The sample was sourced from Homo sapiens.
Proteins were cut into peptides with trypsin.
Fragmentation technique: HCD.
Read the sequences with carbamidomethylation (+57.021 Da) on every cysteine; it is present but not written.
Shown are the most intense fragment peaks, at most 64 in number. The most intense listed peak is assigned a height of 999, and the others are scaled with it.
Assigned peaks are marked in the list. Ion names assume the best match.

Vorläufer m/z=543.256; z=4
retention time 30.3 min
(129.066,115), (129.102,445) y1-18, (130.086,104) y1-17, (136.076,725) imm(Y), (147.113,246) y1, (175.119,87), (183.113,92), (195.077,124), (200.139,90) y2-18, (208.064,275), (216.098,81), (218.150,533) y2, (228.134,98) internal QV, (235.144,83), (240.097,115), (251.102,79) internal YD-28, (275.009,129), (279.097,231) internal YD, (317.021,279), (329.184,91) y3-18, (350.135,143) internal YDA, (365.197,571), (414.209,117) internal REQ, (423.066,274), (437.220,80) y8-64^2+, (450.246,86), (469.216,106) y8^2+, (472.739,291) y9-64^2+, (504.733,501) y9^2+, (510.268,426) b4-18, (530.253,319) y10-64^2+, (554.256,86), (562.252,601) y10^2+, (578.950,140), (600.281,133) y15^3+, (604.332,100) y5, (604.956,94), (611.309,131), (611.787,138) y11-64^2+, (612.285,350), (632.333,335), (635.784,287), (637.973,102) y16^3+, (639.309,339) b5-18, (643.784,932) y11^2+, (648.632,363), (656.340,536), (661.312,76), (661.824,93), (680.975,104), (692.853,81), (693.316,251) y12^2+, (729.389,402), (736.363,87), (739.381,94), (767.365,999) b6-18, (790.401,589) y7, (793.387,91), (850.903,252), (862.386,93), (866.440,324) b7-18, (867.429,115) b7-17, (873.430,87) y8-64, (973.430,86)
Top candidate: EELREQVYDAM(+15.99)GEKEEAK
Confidence: secure
Runners-up: none
Modifications: oxidation on M11
Share of listed intensity explained: 61%
Bond coverage: 11 of 17
Observed mass: 2168.995 Da
Order not fixed by the main ion series: R4-Q6, G12-E13, K14-E16